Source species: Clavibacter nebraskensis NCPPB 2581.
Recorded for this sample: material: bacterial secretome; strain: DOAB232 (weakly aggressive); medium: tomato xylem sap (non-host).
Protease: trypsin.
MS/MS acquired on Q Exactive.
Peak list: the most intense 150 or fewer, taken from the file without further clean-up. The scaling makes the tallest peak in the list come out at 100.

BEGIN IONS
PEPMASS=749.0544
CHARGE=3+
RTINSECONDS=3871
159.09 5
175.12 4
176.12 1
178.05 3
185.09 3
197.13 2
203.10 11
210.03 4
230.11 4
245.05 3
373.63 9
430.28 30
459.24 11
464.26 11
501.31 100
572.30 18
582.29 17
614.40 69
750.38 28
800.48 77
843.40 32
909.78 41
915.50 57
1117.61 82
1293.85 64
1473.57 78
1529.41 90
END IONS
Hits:
#1 QIGSVSAAEVDATTDWLAGVVR [fairly high, 90%]
Precursor error: +1.2 ppm | Cleavages seen: 8 of 21 | Protein match: Conserved secreted protein (CMN_01383, A0AAI9EK56) | Protein's organism: Clavibacter nebraskensis | Measured neutral mass: 2244.141 Da | Order not shown by the fragments: Q1-S6, A7-A12, G19-V21
Matched peaks: 501.31 [y5]; 1117.61 [y10]; 800.48 [y7]; 614.40 [y6]; 915.50 [y8]; 430.28 [y4]; 572.30 [b6]; 203.10 [int. TT]; 159.09 [Imm-W]; 230.11 [int. SAA]; 175.12 [y1]; 185.09 [int. TT-H2O]